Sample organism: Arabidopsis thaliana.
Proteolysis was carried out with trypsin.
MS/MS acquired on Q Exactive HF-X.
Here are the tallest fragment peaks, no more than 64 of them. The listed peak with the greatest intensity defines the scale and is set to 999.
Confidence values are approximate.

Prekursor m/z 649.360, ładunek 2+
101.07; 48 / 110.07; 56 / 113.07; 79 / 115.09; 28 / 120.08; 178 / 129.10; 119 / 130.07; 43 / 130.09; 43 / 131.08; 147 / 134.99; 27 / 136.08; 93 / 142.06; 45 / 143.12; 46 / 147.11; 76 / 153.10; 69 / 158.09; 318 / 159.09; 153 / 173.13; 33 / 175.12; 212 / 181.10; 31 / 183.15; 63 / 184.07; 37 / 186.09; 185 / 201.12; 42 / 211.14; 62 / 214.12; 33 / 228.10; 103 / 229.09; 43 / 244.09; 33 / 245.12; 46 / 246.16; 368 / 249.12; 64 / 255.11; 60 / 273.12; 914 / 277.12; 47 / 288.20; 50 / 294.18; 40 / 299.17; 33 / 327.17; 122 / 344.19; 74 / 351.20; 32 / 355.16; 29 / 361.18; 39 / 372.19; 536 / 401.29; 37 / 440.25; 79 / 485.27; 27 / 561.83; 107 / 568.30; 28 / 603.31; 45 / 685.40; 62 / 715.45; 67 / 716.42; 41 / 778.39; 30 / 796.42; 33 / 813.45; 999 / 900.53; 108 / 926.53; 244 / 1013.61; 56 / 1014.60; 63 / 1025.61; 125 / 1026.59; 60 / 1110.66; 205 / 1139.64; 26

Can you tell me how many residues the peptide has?
The peptide has 11 residues.

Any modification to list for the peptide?
Yes, modified as follows: carbamidomethylation on the N-terminus.

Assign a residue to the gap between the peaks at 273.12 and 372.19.
Between the peaks lies a gap of 99.07, matching valine (V), for which the residue mass is 99.07.

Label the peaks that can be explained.
* 175.12 = y1 +R
* 246.16 = y2 +A
* 361.18 = y3 +D
* 603.31 = y5 +IE
* 813.45 = y7 +PI
* 926.53 = y8 +I
* 1139.64 = y10 +NV
* 273.12 = b2 +(+57.02)-TN
* 372.19 = b3 +V
* 485.27 = b4 +I
* 158.09 = y1-NH3
* 796.42 = y7-NH3
* 255.11 = b2-H2O
* 355.16 = b3-NH3
* 131.08 = a1
* 245.12 = a2
* 344.19 = a3
* 183.15 = internal-IP-CO
* 211.14 = internal-IP
* 214.12 = internal-NV
* 568.30 = internal-PIIED

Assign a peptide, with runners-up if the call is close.
(+57.02)-TNVIPIIEDAR [85%]

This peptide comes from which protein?
rRNA 2'-O-methyltransferase fibrillarin 1 (FIB1, Q9FEF8), residues 192 to 202; it is shared, with other genes numbering 9.